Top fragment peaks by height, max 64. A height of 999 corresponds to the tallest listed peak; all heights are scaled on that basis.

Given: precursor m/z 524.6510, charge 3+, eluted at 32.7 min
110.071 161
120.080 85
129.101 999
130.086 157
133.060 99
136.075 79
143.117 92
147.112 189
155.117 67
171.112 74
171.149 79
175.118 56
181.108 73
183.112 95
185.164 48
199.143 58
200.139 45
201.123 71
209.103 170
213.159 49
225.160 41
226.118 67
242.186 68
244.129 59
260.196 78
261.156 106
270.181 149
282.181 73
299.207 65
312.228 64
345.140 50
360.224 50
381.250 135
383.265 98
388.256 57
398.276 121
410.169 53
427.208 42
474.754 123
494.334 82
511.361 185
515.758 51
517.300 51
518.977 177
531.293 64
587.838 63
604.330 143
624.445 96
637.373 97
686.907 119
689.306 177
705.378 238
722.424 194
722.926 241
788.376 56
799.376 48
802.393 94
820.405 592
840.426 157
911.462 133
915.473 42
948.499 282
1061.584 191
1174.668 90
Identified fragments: 147.112 is y1 +K, 260.196 is y2 +L, 388.256 is y3 +Q, 517.300 is y4 +E, 604.330 is y5 +S, 705.378 is y6 +T, 820.405 is y7 +D, 948.499 is y8 +K, 474.754 is y8++, 1061.584 is y9 +L, 531.293 is y9++, 1174.668 is y10 +I, 587.838 is y10++, 637.373 is y11++ +V, 686.907 is y12++ +V, 722.424 is y13++ +A, 200.139 is b2 +KA, 299.207 is b3 +V, 398.276 is b4 +V, 511.361 is b5 +I, 624.445 is b6 +L, 129.101 is y1-H2O, 130.086 is y1-NH3, 242.186 is y2-H2O, 802.393 is y7-H2O, 183.112 is b2-NH3, 282.181 is b3-NH3, 381.250 is b4-NH3, 494.334 is b5-NH3, 518.977 is prec-NH3+++, 143.117 is internal-AV-CO, 171.112 is internal-AV, 171.149 is internal-VV-CO, 185.164 is internal-VI-CO, 199.143 is internal-VV, 213.159 is internal-VI, 244.129 is internal-KD, 270.181 is internal-AVV, 312.228 is internal-VVI, 345.140 is internal-SEQ, 383.265 is internal-AVVI, 722.926 is y13++ isotope
Sequence: KAVVILKDTSEQLK (confidence 99%)
PTMs: none; Molecular formula: C70H126N18O22; Backbone bonds with an ion: 13 of 13
Apparently also in the isolation window: HAAFFDVNK, charge 2, m/z 524.76; its peaks: 209.103 is b2, 261.156 is y2, 360.224 is y3, 427.208 is b4, 689.306 is b6, 788.376 is b7, 840.426 is y7, 911.462 is y8

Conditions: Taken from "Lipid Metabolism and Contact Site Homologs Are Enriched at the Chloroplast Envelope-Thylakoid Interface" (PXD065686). Sample from Lathyrus oleraceus. Sample conditions: material: chloroplast membrane fraction; extract: sucrose gradient membrane fraction, in-gel tryptic digest. The peptides come from proteins digested with trypsin. Spectrometer: Orbitrap Eclipse.